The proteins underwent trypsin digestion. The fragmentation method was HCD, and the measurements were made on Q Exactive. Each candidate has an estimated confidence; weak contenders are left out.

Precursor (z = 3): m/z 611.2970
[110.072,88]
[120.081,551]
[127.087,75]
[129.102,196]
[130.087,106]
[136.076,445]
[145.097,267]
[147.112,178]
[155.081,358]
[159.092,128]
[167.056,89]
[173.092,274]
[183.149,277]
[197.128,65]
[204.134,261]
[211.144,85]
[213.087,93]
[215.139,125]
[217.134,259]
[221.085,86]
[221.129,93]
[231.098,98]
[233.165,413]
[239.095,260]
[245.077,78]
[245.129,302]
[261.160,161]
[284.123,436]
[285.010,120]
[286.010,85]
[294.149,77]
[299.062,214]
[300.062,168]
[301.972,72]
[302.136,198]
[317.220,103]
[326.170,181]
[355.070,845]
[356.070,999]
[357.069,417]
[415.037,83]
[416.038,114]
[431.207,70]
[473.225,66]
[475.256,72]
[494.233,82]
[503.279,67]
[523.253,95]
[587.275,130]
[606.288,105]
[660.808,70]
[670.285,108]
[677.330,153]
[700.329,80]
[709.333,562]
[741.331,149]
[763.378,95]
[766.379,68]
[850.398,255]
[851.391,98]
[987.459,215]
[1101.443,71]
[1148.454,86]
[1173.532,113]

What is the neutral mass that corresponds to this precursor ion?
Evaluating 3 × (m/z − 1.00728) gives 1830.869 Da.

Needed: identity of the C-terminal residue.
Lysine, i.e. K.

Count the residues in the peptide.
The peptide is 16 residues long.

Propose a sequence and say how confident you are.
- ATEIPFWHSMEGELGK 0.99

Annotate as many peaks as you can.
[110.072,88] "imm H"
[120.081,551] "imm F"
[127.087,75] "unassigned"
[129.102,196] "y1-H2O"
[130.087,106] "y1-NH3"
[136.076,445] "unassigned"
[145.097,267] "a2"
[147.112,178] "y1"
[155.081,358] "b2-H2O"
[159.092,128] "imm W"
[167.056,89] "unassigned"
[173.092,274] "b2"
[183.149,277] "unassigned"
[197.128,65] "unassigned"
[204.134,261] "y2"
[211.144,85] "unassigned"
[213.087,93] "unassigned"
[215.139,125] "unassigned"
[217.134,259] "unassigned"
[221.085,86] "unassigned"
[221.129,93] "unassigned"
[231.098,98] "unassigned"
[233.165,413] "unassigned"
[239.095,260] "unassigned"
[245.077,78] "unassigned"
[245.129,302] "unassigned"
[261.160,161] "unassigned"
[284.123,436] "b3-H2O"
[285.010,120] "unassigned"
[286.010,85] "unassigned"
[294.149,77] "unassigned"
[299.062,214] "unassigned"
[300.062,168] "unassigned"
[301.972,72] "unassigned"
[302.136,198] "b3"
[317.220,103] "y3"
[326.170,181] "unassigned"
[355.070,845] "unassigned"
[356.070,999] "unassigned"
[357.069,417] "unassigned"
[415.037,83] "unassigned"
[416.038,114] "unassigned"
[431.207,70] "int(PFW)"
[473.225,66] "unassigned"
[475.256,72] "unassigned"
[494.233,82] "y9(2+)"
[503.279,67] "y5"
[523.253,95] "unassigned"
[587.275,130] "y10(2+)"
[606.288,105] "unassigned"
[660.808,70] "y11(2+)"
[670.285,108] "unassigned"
[677.330,153] "unassigned"
[700.329,80] "y12-H2O(2+)"
[709.333,562] "y12(2+)"
[741.331,149] "unassigned"
[763.378,95] "y7"
[766.379,68] "unassigned"
[850.398,255] "y8"
[851.391,98] "unassigned"
[987.459,215] "y9"
[1101.443,71] "unassigned"
[1148.454,86] "unassigned"
[1173.532,113] "y10"

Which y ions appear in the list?
y1, y2, y3, y5, y7, y8, y9, y10, y11 and y12.

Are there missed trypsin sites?
None.

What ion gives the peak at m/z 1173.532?
The peak at m/z 1173.532 belongs to y10, i.e. the last 10 residues (WHSMEGELGK), charge 1+.